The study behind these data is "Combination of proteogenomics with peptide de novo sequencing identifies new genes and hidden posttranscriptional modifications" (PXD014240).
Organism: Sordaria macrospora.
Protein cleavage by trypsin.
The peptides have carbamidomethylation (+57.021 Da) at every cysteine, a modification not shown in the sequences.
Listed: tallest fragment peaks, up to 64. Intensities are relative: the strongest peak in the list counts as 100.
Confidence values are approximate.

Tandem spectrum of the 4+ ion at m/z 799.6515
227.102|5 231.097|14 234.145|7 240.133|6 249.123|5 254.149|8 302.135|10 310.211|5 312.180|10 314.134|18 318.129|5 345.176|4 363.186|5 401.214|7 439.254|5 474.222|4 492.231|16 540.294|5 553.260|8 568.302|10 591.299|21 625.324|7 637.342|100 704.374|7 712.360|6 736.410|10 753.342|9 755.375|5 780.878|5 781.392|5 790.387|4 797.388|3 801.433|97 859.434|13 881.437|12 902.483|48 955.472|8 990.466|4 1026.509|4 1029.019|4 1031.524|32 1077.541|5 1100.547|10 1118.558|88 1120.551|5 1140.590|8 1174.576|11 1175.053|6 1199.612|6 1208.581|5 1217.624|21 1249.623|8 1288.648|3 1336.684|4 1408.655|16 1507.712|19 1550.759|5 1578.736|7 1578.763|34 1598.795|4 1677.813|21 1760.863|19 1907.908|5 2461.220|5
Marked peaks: 234.145: y2, 363.186: y3, 492.231: y4, 591.299: y5, 704.374: y6, 801.433: y7, 401.214: y7^2, 902.483: y8, 1031.524: y9, 1118.558: y10, 1217.624: y11, 1288.648: y12, 314.134: b3, 553.260: b6, 753.342: b8, 881.437: b9, 1077.541: b11, 1408.655: b14, 1507.712: b15, 1578.763: b16, 1677.813: b17, 1907.908: b19, 345.176: y3-H2O, 474.222: y4-H2O, 1100.547: y10-H2O, 1199.612: y11-H2O, 780.878: b16-H2O^2, 1760.863: b18-H2O, 1550.759: a16, 227.102: int. PE, 231.097: int. TE, 240.133: int. PAA, 302.135: int. TEA, 310.211: int. PIV, 318.129: int. SET, 439.254: int. PIVE
Suggested sequence: SPEPAAAEKPVSEDVAVTEAVSETPIVEESK
How sure: 0.99
Monoisotopic mass: 3194.5718 Da
Precursor error: +1.6 ppm
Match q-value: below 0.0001
Source protein: Uncharacterized protein (SMACR_03978, A0A8S9A0S3)
Observed mass: 3194.577 Da